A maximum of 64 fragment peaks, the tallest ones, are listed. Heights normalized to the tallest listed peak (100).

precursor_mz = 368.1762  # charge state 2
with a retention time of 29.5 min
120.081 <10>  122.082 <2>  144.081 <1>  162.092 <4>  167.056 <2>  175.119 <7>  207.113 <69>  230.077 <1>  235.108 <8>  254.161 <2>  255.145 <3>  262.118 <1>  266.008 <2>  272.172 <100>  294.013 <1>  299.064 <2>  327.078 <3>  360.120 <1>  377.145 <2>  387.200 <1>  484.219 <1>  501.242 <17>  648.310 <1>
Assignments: F immonium = 120.081, y1 = 175.119, a2 = 207.113, internal ND = 230.077, b2 = 235.108, y2-H2O = 254.161, y2-NH3 = 255.145, internal FN = 262.118, y2 = 272.172, internal FND = 377.145, y3 = 387.200, y4-NH3 = 484.219, y4 = 501.242, y5 = 648.310
Best match: SFNDPR
Probability correct: 0.99
Runners-up: none in contention
Molecular formula: C31H46N10O11 | Theoretical neutral mass: 734.3348 Da | Error: +4.2 ppm | Order taken from the database: none

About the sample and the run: The analysed material came from Homo sapiens. The digesting enzyme was trypsin. The peptide ions were fragmented by HCD.